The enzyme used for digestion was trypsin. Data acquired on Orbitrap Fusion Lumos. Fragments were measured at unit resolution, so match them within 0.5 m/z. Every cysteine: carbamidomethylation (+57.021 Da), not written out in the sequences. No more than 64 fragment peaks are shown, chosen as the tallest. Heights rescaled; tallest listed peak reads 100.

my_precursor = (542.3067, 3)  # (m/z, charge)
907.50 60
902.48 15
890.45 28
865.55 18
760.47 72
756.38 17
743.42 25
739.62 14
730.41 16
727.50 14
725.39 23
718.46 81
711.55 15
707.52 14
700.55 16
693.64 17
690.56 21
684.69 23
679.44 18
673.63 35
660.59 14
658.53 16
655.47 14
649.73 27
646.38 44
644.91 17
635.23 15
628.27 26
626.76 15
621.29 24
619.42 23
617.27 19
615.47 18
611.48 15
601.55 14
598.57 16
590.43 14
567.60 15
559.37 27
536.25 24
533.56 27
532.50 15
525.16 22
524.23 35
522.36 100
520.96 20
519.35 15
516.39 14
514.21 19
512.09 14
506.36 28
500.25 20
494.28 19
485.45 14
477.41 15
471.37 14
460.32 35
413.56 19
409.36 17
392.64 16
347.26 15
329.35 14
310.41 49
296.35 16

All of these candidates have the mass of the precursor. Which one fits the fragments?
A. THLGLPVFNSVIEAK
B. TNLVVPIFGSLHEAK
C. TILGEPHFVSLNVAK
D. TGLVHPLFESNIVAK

Option A: THLGLPVFNSVIEAK. b and y ions matched: 15 for A, 4 for B, 6 for C and 8 for D.

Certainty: very strong
Matched peaks:
* 310.41 = b6++
* 347.26 = y3
* 460.32 = y4
* 522.36 = b5
* 559.37 = y5
* 619.42 = b6
* 646.38 = y6
* 718.46 = b7
* 760.47 = y7
* 865.55 = b8
* 907.50 = y8